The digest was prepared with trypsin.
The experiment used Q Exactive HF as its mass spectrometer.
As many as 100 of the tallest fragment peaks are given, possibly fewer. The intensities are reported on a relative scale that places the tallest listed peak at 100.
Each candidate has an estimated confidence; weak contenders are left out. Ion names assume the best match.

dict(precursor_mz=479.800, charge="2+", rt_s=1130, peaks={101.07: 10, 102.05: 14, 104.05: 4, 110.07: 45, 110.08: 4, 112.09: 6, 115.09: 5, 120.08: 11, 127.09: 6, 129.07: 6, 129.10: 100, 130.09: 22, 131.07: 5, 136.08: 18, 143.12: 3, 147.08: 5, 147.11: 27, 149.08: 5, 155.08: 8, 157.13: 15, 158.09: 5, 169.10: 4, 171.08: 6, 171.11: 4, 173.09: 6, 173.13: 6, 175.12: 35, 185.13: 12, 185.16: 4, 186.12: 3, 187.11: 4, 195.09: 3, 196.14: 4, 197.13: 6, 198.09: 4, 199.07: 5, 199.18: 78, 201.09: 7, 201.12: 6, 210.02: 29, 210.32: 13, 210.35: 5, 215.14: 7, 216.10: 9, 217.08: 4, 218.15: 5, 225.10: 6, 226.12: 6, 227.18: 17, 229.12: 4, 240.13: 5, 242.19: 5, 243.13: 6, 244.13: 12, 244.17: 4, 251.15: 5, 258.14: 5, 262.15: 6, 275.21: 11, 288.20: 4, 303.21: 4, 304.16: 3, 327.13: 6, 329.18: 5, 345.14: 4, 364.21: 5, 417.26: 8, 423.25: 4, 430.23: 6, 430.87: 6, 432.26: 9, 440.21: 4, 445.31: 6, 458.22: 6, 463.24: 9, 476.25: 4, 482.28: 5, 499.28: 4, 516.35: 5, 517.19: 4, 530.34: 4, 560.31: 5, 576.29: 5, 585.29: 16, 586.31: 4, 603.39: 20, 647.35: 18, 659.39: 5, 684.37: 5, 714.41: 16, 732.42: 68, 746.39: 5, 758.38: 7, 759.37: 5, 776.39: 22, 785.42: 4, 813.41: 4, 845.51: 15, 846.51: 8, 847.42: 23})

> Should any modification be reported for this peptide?
Modifications to report: none.

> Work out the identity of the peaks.
147.11 y1+; 275.21 y2+; 445.31 y4+; 516.35 y5+; 603.39 y6+; 732.42 y7+; 845.51 y8+; 423.25 y8++; 227.18 b2+; 129.10 y1-H2O+; 130.09 y1-NH3+; 714.41 y7-H2O+; 199.18 a2+; 198.09 SAG-H2O internal; 216.10 SAG internal; 329.18 SAGL internal; 345.14 ESAG internal; 102.05 imm. E

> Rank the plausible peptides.
IIESAGLKK (0.99)
Probable second peptide in the scan: IAESQGISR/2 at m/z 480.76, with 175.12 y1+; 185.13 b2+; 262.15 y2+; 432.26 y4+; 647.35 y6+; 776.39 y7+; 847.42 y8+